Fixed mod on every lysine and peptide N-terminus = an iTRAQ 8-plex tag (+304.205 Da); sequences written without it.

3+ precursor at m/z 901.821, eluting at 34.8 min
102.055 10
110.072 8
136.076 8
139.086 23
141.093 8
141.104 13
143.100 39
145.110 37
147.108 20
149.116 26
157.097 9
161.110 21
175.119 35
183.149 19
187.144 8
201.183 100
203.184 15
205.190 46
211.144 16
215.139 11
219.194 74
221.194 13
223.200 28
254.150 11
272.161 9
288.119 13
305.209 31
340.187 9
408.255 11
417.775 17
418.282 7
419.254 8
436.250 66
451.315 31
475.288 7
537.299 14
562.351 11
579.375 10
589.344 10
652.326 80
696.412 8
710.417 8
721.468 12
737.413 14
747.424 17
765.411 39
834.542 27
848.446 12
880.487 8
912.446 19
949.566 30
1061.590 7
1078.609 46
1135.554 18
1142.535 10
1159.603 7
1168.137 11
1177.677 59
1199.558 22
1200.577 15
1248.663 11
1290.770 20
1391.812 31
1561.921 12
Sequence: MTDIM[Oxidation]TEGITIVEDINKR
Probability correct: 99%
Elemental formula: C101[13C]14H199N29[15N]2O38S2 | Calculated monoisotopic mass: 2702.4444 Da | Matched intensity: 52% | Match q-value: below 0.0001 | Precursor neutral mass: 2702.441 Da
Ion assignments:
102.06  imm E
175.12  y1
187.14  internal-IT-CO
215.14  internal-IT
254.15  internal-GIT-H2O
272.16  internal-GIT
288.12  internal-TEG
305.21  cleaved tag
408.26  a1
417.78  y4^2
436.25  b1
475.29  y5^2
537.30  b2
589.34  y7^2
652.33  b3
696.41  y9^2
721.47  y3
737.41  a4
765.41  b4
834.54  y4
848.45  b5-CH4SO
880.49  parent-CH4SO^3
912.45  b5
949.57  y5
1061.59  y6-NH3
1078.61  y6
1135.55  b8-CH4SO
1142.54  b7
1177.68  y7
1199.56  b8
1290.77  y8
1391.81  y9
1561.92  y11

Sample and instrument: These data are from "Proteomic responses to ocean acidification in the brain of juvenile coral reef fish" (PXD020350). The sample comes from Acanthochromis polyacanthus. Sample conditions: material: whole brain; time: juvenile, 5 weeks old; extract: protein, tryptic peptides, SCX fractionated; mixed channels: control and elevated CO2 (short-term, long-term, inter-generational) for sensitive and tolerant parental phenotypes. Proteolytic enzyme: trypsin. Instrument of acquisition: Q Exactive HF.